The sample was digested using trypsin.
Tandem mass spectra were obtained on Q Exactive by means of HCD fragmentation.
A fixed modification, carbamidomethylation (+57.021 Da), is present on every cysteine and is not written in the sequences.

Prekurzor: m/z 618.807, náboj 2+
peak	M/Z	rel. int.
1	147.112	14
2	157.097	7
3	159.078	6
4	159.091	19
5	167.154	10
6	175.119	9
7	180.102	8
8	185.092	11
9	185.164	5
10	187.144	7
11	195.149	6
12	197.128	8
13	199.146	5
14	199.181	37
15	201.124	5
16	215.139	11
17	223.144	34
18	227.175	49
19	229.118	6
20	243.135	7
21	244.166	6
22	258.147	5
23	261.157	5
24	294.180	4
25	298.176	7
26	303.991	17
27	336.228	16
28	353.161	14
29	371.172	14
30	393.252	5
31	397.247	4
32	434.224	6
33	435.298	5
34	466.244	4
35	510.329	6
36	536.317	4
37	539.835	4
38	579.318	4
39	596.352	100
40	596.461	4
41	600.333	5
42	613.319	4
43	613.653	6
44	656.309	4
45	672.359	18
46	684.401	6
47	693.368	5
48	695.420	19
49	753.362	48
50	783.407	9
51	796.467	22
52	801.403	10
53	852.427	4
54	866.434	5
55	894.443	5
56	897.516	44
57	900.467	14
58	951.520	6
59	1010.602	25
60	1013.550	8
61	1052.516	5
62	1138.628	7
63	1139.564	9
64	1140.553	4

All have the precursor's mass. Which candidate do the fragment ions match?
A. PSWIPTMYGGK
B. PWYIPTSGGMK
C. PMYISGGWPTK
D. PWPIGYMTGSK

A

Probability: 0.99
Labelled peaks:
147.11,y1
261.16,y3
656.31,y6
753.36,y7
1052.52,y9
1139.56,y10
185.09,b2
371.17,b3
353.16,b3-H2O
466.24,b4-H2O
157.10,a2
159.09,Imm-W